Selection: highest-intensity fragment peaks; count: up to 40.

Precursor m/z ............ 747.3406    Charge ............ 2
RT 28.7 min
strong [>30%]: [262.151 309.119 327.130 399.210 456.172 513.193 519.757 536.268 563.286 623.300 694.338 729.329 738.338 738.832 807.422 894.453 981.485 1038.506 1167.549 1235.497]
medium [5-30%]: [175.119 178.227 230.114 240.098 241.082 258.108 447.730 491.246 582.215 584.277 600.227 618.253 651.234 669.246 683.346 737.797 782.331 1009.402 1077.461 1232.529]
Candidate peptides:
#1 (-17.03)-QSQEGSSLASHHSR: 99%
PTMs: cyclisation to pyroglutamate on the N-terminus | Molecular formula: C59H92N22O24 | Calculated monoisotopic mass: 1492.6655 Da | Matched intensity: 83% | Protein's organism: Mus musculus | Measured neutral mass: 1492.667 Da | Residues the ladder does not order: Q1-Q3
Fragment matches: [(175.119, "y1"), (230.114, "int QE-28"), (240.098, "int QE-18"), (258.108, "int QE"), (262.151, "y2"), (309.119, "b3-18"), (327.130, "b3"), (399.210, "y3"), (447.730, "y8^2"), (456.172, "b4"), (491.246, "y9^2"), (513.193, "b5"), (519.757, "y10^2"), (536.268, "y4"), (582.215, "b6-18"), (584.277, "y11^2"), (600.227, "b6"), (623.300, "y5"), (669.246, "b7-18"), (694.338, "y6"), (738.338, "precursor-18^2"), (738.832, "precursor-17^2"), (782.331, "b8-18"), (807.422, "y7"), (894.453, "y8"), (981.485, "y9"), (1038.506, "y10"), (1077.461, "b11-18"), (1167.549, "y11"), (1232.529, "b12")]

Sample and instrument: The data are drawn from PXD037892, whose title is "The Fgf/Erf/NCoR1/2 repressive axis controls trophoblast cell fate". Taxon: Mus musculus. Sample details: strain: TSGFP trophoblast stem cell line; material: trophoblast stem cells; genotype: Tbl1x-3xFlag overexpression; treatment: PD0325901; dose: 3 µM; extract: anti-FLAG co-immunoprecipitation of nuclear extract, on-bead digest; method: Orbitrap Fusion Lumos. The protease used was trypsin. Fragmentation method: HCD.